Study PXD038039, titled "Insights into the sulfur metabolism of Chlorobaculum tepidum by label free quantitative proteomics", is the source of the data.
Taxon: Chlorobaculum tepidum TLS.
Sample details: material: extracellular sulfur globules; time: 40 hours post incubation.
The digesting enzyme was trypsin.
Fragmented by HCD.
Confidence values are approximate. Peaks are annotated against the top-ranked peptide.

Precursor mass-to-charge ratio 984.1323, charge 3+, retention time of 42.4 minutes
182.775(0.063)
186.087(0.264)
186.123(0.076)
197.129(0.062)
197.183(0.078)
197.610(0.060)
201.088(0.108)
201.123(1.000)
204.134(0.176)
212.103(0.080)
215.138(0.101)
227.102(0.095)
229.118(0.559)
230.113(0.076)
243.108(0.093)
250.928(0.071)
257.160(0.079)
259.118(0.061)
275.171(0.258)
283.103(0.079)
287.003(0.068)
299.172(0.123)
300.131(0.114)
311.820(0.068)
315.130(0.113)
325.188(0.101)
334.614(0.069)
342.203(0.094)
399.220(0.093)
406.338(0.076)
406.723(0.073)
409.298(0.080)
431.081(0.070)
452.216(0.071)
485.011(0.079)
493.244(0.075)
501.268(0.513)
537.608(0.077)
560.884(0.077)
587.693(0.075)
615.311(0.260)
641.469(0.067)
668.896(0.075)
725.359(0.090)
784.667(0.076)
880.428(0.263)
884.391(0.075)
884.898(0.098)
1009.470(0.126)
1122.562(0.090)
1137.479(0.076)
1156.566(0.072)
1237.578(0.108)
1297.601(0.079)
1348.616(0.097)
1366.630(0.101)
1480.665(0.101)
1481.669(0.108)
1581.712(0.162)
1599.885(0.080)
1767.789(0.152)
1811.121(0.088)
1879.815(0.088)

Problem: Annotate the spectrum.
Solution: y2 at 204.134 | y3 at 275.171 | y5 at 501.268 | y6 at 615.311 | y8 at 880.428 | y9 at 1009.470 | y10 at 1122.562 | y11 at 1237.578 | y13 at 1480.665 | y14 at 1581.712 | y15 at 1767.789 | b2 at 229.118 | b3 at 342.203 | b4 at 399.220 | y2-H2O at 186.123 | y3-H2O at 257.160 | y7-H2O at 725.359 | y12-NH3 at 1348.616 | a2 at 201.123 | GQ internal at 186.087 | LT-H2O internal at 197.129 | AE internal at 201.088 | NP internal at 212.103 | LT internal at 215.138 | PE internal at 227.102 | TQ internal at 230.113 | QN internal at 243.108 | IGQ internal at 299.172 | GQN internal at 300.131 | NAE internal at 315.130 | y13 13C at 1481.669

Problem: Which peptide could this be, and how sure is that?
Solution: DLIGQNAELTQWTDQDLEHQNPEAGK (confidence 99%)

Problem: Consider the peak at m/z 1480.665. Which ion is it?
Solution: The annotation at m/z 1480.665 is y13, which stands for the last 13 residues (DQDLEHQNPEAGK), charge 1+.